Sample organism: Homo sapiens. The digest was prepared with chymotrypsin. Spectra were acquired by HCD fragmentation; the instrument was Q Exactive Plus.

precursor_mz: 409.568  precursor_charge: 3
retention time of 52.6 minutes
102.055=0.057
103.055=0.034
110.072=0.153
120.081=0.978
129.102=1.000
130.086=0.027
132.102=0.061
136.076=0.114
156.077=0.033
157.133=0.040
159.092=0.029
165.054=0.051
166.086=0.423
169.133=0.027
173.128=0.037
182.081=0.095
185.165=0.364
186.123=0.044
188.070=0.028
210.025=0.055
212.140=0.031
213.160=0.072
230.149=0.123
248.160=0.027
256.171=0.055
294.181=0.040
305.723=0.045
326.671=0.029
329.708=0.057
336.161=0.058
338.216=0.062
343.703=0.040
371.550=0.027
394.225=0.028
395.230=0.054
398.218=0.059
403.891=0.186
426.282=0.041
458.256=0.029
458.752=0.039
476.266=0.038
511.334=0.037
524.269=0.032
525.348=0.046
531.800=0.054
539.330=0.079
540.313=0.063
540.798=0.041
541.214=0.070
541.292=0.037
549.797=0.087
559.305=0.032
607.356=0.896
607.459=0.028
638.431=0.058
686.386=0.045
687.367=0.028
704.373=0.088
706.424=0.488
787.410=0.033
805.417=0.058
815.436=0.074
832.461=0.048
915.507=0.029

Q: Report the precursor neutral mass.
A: Using (m/z − 1.00728) × 3, the mass is 1225.682 Da.

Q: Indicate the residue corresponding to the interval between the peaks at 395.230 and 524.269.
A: It works out to 129.039, which fits glutamate (E) (residue mass 129.043).

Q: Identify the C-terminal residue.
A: Phenylalanine, i.e. F.

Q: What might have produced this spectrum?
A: KTRGIFETKF [99%]

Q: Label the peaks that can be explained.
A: imm E at 102.055, imm F at 120.081, y(1) at 166.086, b(2)-H2O at 212.140, b(2) at 230.149, y(2) at 294.181, b(6)-NH3++ at 343.703, y(3) at 395.230, p-NH3+++ at 403.891, b(8)-H2O++ at 458.256, b(8)-NH3++ at 458.752, y(4) at 524.269, b(5)-NH3 at 539.330, y(9)-H2O++ at 540.798, y(9)-NH3++ at 541.292, y(9)++ at 549.797, b(6)-NH3 at 686.386, b(7)-NH3 at 815.436, b(7) at 832.461, b(8)-H2O at 915.507